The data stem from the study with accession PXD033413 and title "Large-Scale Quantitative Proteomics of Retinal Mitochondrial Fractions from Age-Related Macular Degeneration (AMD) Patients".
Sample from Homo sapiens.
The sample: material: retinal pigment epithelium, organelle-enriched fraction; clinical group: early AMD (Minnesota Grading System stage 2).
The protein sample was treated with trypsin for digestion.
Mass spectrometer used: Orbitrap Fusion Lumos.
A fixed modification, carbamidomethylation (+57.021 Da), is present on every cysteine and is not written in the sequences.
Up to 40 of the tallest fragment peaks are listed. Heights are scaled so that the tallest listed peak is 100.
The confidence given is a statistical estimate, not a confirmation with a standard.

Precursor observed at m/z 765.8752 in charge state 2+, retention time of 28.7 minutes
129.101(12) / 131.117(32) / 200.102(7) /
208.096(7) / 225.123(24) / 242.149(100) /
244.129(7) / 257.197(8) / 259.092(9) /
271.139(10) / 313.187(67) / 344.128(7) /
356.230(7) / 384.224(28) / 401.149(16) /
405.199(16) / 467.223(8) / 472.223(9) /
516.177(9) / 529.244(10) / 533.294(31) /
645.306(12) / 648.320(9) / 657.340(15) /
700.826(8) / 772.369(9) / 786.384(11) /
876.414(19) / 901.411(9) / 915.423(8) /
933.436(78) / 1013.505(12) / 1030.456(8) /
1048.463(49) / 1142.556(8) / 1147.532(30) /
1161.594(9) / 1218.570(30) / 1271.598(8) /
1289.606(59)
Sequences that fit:
1. LQAAVDGPMDKKEE: 0.99
Precursor error: -2.4 ppm
Intensity explained: 82%
Bonds covered: 9 of 13
Protein: B-cell receptor-associated protein 31 (BCAP31, P51572)
Location: 233-246
Organism: Homo sapiens
Measured neutral mass: 1529.736 Da
Labelled peaks: {"405.199": "y3", "533.294": "y4", "648.320": "y5", "876.414": "y7", "933.436": "y8", "467.223": "y8++", "1048.463": "y9", "1147.532": "y10", "1218.570": "y11", "1289.606": "y12", "645.306": "y12++", "242.149": "b2", "313.187": "b3", "384.224": "b4", "259.092": "y2-H2O", "915.423": "y8-H2O", "1030.456": "y9-H2O", "1271.598": "y12-H2O", "700.826": "y13-NH3++", "225.123": "b2-NH3", "356.230": "a4", "200.102": "int. QA", "244.129": "int. DK", "257.197": "int. KK", "271.139": "int. QAA", "344.128": "int. PMD", "401.149": "int. DGPM", "472.223": "int. PMDK"}